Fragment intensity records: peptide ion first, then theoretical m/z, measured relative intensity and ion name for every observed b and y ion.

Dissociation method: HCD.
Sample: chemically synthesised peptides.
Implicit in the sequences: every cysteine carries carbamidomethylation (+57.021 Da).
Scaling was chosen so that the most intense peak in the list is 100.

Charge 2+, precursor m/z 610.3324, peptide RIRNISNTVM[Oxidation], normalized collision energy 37
166.053 | 72 y1
265.122 | 20 y2
270.192 | 3 b2
327.214 | 4 b5++
370.730 | 7 b6++
426.294 | 6 b3
427.751 | 38 b7++
478.275 | 100 b8++
527.809 | 47 b9++
740.453 | 5 b6
854.495 | 9 b7
955.543 | 4 b8
1054.612 | 5 b9

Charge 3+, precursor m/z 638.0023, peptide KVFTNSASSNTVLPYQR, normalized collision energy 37
175.119 | 14 y1
282.150 | 18 y4++
303.178 | 6 y2
338.692 | 2 y5++
375.239 | 1 b3
466.241 | 12 y3
476.287 | 1 b4
563.294 | 100 y4
569.280 | 4 b11++
590.330 | 1 b5
676.378 | 66 y5
677.362 | 12 b6
748.399 | 7 b7
775.446 | 23 y6
835.431 | 6 b8
876.494 | 9 y7
922.463 | 4 b9
990.537 | 1 y8
1036.506 | 6 b10
1077.569 | 2 y9
1137.553 | 5 b11

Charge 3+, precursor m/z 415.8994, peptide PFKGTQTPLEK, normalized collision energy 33
147.113 | 38 y1
243.650 | 33 y4++
245.128 | 12 b2
266.150 | 2 b5++
276.155 | 41 y2
294.174 | 6 y5++
330.179 | 3 b6++
373.223 | 7 b3
380.703 | 6 b7++
389.239 | 25 y3
429.229 | 8 b8++
430.245 | 4 b4
485.771 | 2 b9++
486.292 | 100 y4
501.285 | 15 y9++
531.293 | 4 b5
574.819 | 12 y10++
587.340 | 22 y5
659.351 | 7 b6
715.398 | 3 y6
760.399 | 6 b7
816.446 | 2 y7
857.452 | 2 b8
873.468 | 22 y8
970.536 | 1 b9

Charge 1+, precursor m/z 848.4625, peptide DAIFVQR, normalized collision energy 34
175.119 | 57 y1
187.071 | 11 b2
300.155 | 99 b3
303.178 | 13 y2
402.246 | 9 y3
447.224 | 51 b4
546.292 | 11 b5
549.314 | 8 y4
662.398 | 4 y5
674.351 | 1 b6
733.436 | 100 y6

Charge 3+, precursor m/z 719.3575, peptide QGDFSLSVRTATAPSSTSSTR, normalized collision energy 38
175.119 | 42 y1
186.087 | 9 b2
276.167 | 4 y2
301.114 | 12 b3
363.199 | 7 y3
411.701 | 14 y8++
450.231 | 14 y4
551.278 | 6 y5
638.310 | 33 y6
661.837 | 10 y13++
711.371 | 19 y14++
725.342 | 52 y7
754.887 | 56 y15++
803.397 | 4 b16++
811.429 | 37 y16++
822.395 | 100 y8
854.945 | 71 y17++
893.432 | 19 y9
928.479 | 35 y18++
985.993 | 27 y19++
994.480 | 23 y10
1014.503 | 29 y20++
1065.517 | 8 y11
1166.565 | 16 y12

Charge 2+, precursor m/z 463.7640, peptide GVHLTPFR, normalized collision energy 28
157.097 | 3 b2
175.119 | 10 y1
294.156 | 30 b3
376.708 | 7 b7++
385.719 | 100 y6++
407.240 | 12 b4
419.240 | 20 y3
435.253 | 5 y7++
508.288 | 6 b5
520.288 | 35 y4
633.372 | 45 y5
770.431 | 9 y6

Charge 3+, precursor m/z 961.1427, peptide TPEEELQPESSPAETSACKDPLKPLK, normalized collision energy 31
147.113 | 10 y1
199.108 | 19 b2
260.197 | 4 y2
328.150 | 18 b3
357.250 | 100 y3
457.193 | 29 b4
485.345 | 12 y4
586.235 | 50 b5
628.855 | 2 y11++
679.379 | 6 y12++
695.481 | 63 y6
699.320 | 40 b6
743.900 | 2 y13++
810.508 | 5 y7
827.378 | 51 b7
827.945 | 17 y15++
871.461 | 6 y16++
914.977 | 9 y17++
938.603 | 4 y8
979.499 | 10 y18++
1028.025 | 92 y19++
1092.054 | 6 y20++
1093.973 | 2 b20++
1098.634 | 6 y9
1140.505 | 4 b10
1148.596 | 6 y21++
1169.671 | 4 y10
1213.118 | 3 y22++
1227.538 | 4 b11
1256.703 | 7 y11
1277.639 | 2 y23++
1357.751 | 9 y12
1486.793 | 3 y13
1654.883 | 7 y15

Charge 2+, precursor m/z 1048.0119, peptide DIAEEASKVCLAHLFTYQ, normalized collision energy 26
147.076 | 100 y1
229.118 | 73 b2
300.155 | 32 b3
310.140 | 22 y2
411.187 | 20 y3
429.198 | 23 b4
472.240 | 16 b9++
558.241 | 47 b5
558.256 | 47 y4
629.278 | 32 b6
712.846 | 55 b13++
769.388 | 80 b14++
769.395 | 80 y13++
808.399 | 50 y6
842.922 | 78 b15++
844.405 | 13 b8
879.436 | 34 y7
893.446 | 74 b16++
933.956 | 36 y16++
943.473 | 35 b9
974.977 | 67 b17++
1152.551 | 34 y9
1251.619 | 26 y10
1287.625 | 24 b12

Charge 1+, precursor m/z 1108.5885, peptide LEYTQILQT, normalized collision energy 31
243.134 | 82 b2
248.124 | 13 y2
361.208 | 6 y3
406.197 | 51 b3
507.245 | 39 b4
635.304 | 100 b5
748.388 | 67 b6
861.472 | 11 b7
989.530 | 3 b8

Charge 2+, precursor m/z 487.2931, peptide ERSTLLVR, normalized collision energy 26
175.119 | 34 y1
274.187 | 5 y2
286.151 | 5 b2
350.703 | 1 b6++
373.183 | 1 b3
387.271 | 9 y3
422.772 | 100 y7++
500.355 | 5 y4
587.315 | 8 b5
601.403 | 6 y5
688.435 | 23 y6
700.399 | 22 b6
799.467 | 31 b7

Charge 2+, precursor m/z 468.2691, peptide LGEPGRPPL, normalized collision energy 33
132.102 | 1 y1
171.113 | 33 b2
229.155 | 7 y2
270.169 | 1 y5++
300.155 | 8 b3
318.695 | 52 y6++
326.207 | 24 y3
354.195 | 1 b7++
397.208 | 1 b4
402.722 | 1 b8++
482.309 | 2 y4
539.330 | 18 y5
610.331 | 2 b6
636.383 | 100 y6
707.383 | 1 b7
765.425 | 4 y7
804.436 | 3 b8
822.447 | 22 y8

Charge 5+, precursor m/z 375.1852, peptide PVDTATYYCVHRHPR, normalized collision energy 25
136.589 | 1 y2++
175.119 | 5 y1
197.128 | 8 b2
272.172 | 11 y2
283.169 | 2 y4++
312.155 | 18 b3
321.168 | 3 y7+++
351.699 | 10 y5++
375.523 | 33 y8+++
401.233 | 13 y6++
409.231 | 3 y3
413.203 | 28 b4
429.877 | 17 y9+++
463.560 | 4 y10+++
481.249 | 56 y7++
484.240 | 6 b5
562.780 | 100 y8++
644.312 | 25 y9++